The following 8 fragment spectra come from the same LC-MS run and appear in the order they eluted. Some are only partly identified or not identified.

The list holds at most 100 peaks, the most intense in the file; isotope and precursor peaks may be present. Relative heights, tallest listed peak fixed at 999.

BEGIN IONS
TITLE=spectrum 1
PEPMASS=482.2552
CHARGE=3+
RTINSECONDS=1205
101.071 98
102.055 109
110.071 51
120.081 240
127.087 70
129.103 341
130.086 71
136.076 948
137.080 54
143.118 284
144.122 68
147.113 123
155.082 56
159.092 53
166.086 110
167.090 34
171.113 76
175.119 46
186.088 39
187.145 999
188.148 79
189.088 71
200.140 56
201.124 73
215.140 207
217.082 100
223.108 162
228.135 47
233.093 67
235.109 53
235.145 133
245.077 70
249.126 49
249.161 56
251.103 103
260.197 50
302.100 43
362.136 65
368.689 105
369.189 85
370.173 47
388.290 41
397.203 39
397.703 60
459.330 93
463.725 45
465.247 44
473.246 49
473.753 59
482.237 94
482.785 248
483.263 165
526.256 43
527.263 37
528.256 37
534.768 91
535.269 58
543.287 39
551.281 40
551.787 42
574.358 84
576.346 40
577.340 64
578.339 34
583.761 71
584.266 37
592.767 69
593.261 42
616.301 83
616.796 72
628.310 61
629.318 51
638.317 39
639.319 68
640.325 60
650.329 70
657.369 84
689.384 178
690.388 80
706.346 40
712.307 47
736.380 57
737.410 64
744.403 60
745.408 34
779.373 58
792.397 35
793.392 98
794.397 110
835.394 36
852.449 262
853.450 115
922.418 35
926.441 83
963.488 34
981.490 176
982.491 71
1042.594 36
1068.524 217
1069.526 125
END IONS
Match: none found

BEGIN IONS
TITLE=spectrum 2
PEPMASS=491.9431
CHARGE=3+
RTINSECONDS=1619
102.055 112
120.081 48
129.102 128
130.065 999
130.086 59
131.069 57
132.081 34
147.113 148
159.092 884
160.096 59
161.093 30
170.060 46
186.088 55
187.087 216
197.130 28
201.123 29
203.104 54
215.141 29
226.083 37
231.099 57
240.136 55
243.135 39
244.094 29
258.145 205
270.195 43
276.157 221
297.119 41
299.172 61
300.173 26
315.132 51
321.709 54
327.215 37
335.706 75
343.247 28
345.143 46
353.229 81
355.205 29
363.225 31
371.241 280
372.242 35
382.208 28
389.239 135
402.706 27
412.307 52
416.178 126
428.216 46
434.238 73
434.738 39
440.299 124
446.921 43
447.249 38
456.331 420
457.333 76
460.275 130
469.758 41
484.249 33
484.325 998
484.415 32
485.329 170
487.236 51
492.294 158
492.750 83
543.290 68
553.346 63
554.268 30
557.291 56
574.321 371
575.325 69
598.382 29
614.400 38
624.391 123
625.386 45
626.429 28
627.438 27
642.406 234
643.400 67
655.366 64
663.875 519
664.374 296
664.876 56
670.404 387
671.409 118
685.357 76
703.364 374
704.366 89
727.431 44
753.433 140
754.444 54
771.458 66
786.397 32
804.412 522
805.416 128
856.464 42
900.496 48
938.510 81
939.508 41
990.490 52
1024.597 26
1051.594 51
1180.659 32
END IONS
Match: unknown

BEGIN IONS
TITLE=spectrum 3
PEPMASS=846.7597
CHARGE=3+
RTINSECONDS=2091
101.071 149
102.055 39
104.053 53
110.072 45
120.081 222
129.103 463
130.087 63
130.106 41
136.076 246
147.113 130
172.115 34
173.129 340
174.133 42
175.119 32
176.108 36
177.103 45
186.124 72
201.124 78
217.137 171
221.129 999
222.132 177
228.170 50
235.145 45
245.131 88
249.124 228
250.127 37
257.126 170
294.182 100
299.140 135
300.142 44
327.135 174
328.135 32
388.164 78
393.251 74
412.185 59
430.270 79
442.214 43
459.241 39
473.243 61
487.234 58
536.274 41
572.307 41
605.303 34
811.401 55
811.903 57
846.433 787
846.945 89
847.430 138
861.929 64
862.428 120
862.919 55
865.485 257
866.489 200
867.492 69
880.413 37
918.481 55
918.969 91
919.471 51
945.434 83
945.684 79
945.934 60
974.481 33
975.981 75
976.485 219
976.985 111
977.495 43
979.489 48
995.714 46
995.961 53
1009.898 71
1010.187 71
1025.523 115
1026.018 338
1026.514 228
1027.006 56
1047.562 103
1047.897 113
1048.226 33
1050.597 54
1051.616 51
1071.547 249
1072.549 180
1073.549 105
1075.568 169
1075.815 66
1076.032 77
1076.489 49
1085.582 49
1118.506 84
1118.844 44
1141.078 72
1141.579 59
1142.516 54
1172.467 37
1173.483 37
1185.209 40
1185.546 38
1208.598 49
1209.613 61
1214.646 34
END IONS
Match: AGQM[Oxidation]VVDVTGGEGIHPPNLMVGGMR, toss-up, 60%
Marked peaks: [(101.071, "a2"), (102.055, "Imm-E"), (104.053, "Imm-M"), (110.072, "Imm-H"), (175.119, "y1"), (257.126, "b3"), (536.274, "y10(2+)"), (811.401, "y16(2+)"), (811.903, "y16(2+) iso1"), (861.929, "y17(2+)"), (862.428, "y17(2+) iso1"), (974.481, "y9"), (1071.547, "y10"), (1072.549, "y10 iso1"), (1073.549, "y10 iso2"), (1142.516, "b12-18"), (1208.598, "y11")]

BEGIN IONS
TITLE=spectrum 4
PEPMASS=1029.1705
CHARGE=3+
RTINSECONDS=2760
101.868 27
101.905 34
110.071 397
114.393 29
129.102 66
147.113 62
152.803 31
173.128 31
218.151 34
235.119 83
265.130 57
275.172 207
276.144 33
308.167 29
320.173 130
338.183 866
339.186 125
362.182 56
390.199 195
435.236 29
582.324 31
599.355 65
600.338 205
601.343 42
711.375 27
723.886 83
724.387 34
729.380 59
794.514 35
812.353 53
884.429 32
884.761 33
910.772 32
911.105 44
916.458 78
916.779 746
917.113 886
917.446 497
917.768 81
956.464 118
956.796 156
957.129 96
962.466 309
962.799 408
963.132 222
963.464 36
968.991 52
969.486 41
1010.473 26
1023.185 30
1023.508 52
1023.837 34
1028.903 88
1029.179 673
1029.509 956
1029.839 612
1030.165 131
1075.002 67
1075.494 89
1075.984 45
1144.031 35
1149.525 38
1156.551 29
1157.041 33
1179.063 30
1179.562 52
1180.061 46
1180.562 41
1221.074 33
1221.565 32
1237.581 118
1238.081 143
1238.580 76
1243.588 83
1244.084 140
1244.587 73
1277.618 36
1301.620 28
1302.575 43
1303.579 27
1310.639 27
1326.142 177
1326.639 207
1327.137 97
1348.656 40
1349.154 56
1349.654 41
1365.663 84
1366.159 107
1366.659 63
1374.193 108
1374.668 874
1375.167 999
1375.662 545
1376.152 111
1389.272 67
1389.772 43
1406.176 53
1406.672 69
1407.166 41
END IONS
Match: no peptide assigned
Some peaks fit a peptide that may have been co-isolated: TVHPPLEEMDFVEDYARDLVEPLNGAK/3 at m/z 1028.84, with y1 147.113, y2 218.151, y3 275.172, b3 338.183, b4 435.236, y6 599.355, b10 1149.525

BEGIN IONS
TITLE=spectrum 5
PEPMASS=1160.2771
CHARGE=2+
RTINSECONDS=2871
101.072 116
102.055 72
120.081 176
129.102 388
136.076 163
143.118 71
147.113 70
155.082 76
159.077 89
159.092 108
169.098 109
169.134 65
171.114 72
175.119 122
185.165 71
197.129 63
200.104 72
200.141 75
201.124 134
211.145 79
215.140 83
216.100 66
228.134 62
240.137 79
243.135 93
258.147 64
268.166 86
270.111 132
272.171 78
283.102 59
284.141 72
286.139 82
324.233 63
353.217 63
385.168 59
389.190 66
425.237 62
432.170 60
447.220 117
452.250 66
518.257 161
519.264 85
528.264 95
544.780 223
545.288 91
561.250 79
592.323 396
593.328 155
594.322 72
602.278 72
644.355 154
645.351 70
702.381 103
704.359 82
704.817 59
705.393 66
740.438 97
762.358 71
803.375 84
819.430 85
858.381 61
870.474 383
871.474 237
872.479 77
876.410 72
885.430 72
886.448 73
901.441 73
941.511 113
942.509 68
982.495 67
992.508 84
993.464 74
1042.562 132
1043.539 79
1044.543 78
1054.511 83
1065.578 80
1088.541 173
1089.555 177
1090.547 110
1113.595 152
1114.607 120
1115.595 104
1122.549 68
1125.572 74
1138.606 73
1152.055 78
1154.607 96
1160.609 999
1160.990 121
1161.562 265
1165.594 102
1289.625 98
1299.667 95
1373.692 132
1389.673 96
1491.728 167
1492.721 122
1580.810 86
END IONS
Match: no peptide assigned

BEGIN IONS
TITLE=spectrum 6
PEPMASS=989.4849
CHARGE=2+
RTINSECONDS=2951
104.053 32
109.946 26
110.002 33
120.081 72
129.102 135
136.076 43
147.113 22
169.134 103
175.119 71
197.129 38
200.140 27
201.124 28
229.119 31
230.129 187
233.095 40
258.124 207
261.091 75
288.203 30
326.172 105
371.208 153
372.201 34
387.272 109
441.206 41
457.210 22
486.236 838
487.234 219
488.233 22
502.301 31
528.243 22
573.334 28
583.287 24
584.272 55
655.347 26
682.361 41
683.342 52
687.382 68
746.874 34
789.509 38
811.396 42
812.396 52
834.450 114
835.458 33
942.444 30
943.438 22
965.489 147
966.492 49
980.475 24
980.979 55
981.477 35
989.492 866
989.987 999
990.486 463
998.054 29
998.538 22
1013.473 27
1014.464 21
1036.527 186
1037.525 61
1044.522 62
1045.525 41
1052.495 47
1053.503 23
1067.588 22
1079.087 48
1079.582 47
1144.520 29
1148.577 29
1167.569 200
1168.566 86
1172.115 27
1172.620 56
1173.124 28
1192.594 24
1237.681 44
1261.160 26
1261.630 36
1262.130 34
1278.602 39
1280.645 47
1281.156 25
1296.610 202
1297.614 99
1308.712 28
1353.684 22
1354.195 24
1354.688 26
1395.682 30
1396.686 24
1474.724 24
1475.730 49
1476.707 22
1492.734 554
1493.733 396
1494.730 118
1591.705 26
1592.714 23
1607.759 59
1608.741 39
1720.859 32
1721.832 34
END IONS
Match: not identified

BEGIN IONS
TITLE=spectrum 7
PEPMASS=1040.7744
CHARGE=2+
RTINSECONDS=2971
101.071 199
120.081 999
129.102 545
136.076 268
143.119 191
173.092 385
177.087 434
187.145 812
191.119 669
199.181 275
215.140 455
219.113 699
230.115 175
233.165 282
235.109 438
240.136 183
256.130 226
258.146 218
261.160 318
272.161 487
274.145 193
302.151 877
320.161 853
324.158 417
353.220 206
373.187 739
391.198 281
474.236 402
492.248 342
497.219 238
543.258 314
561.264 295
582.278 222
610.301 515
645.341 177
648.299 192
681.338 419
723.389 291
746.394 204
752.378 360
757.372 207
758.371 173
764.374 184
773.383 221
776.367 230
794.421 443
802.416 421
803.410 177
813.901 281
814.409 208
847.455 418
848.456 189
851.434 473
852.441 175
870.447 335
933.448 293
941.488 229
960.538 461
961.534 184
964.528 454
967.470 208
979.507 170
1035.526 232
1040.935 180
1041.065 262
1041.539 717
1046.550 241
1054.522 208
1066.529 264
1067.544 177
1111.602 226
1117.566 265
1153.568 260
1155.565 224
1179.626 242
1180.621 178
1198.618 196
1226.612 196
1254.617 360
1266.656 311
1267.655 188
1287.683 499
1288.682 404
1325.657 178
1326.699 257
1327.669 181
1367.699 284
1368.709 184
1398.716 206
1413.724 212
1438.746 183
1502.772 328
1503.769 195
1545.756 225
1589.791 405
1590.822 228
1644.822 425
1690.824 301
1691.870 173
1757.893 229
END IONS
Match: not identified

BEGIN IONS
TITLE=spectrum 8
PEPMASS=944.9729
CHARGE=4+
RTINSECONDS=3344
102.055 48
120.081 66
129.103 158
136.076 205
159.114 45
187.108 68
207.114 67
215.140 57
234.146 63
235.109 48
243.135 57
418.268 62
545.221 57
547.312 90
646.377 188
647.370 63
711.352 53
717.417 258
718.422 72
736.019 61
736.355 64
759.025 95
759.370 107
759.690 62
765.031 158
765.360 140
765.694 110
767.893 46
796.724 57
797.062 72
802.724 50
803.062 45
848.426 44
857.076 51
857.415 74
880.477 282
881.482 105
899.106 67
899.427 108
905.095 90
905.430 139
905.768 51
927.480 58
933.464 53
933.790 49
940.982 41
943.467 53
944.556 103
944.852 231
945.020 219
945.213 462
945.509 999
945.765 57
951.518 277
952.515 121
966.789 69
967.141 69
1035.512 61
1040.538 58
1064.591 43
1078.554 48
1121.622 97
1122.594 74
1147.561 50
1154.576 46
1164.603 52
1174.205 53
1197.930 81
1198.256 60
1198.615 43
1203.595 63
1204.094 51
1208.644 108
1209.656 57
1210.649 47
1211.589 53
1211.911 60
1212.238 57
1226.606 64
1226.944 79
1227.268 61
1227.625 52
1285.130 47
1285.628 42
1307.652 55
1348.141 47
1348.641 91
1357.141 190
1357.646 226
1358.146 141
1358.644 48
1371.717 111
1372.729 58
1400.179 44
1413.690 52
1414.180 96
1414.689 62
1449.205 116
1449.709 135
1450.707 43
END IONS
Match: VSENDISKYKQEIEFEEHSIYSGIAYAVEALSK, near certain, 98%
Elemental formula: C169H258N40O58
Mass error: +4.1 ppm
Share of listed intensity explained: 61%
Species: Methanococcus maripaludis
Marked peaks: [(102.055, "Imm-E"), (120.081, "Imm-F"), (129.103, "y1-18"), (136.076, "Imm-Y"), (159.114, "a2"), (187.108, "b2"), (207.114, "int AY-28"), (215.140, "int EI-28"), (234.146, "y2"), (235.109, "int AY"), (243.135, "int EI"), (418.268, "y4"), (545.221, "b5"), (547.312, "y5"), (646.377, "y6"), (711.352, "b12(2+)"), (717.417, "y7"), (718.422, "y7 iso1"), (736.019, "b18(3+)"), (736.355, "b18(3+) iso1"), (759.370, "b13-17(2+)"), (765.031, "b19(3+)"), (765.360, "b19(3+) iso1"), (765.694, "b19(3+) iso2"), (767.893, "b13(2+)"), (802.724, "b20(3+)"), (803.062, "b20(3+) iso1"), (857.076, "b21(3+)"), (857.415, "b21(3+) iso1"), (880.477, "y8"), (881.482, "y8 iso1"), (905.095, "b23(3+)"), (905.430, "b23(3+) iso1"), (905.768, "b23(3+) iso2"), (951.518, "y9"), (952.515, "y9 iso1"), (1040.538, "y27(3+)"), (1064.591, "y10"), (1121.622, "y11"), (1147.561, "b10-17"), (1154.576, "y30(3+)"), (1164.603, "b10"), (1203.595, "b20(2+)"), (1204.094, "b20(2+) iso1"), (1208.644, "y12"), (1209.656, "y12 iso1"), (1210.649, "y12 iso2"), (1226.606, "y32(3+)"), (1226.944, "y32(3+) iso1"), (1227.268, "y32(3+) iso2"), (1285.130, "b21(2+)"), (1285.628, "b21(2+) iso1"), (1348.141, "b23-18(2+)"), (1348.641, "b23-17(2+)"), (1357.141, "b23(2+)"), (1357.646, "b23(2+) iso1"), (1358.146, "b23(2+) iso2"), (1358.644, "b23(2+) iso3"), (1371.717, "y13"), (1372.729, "y13 iso1"), (1413.690, "b24(2+)"), (1414.180, "b24(2+) iso1"), (1414.689, "b24(2+) iso2"), (1449.205, "b25(2+)"), (1449.709, "b25(2+) iso1")]

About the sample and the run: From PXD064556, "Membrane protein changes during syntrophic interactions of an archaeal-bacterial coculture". Species listed for the study: Nitratidesulfovibrio vulgaris str. Hildenborough and Methanococcus maripaludis S2. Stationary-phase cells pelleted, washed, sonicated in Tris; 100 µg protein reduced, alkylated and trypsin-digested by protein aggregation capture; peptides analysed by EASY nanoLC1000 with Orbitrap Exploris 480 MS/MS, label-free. Experimental condition: treatment: monoculture; material: whole cells; medium: CCMA medium, anaerobic, 37 °C; time: stationary phase. Digestion: trypsin. Run on Orbitrap Exploris 480, fragmented with HCD.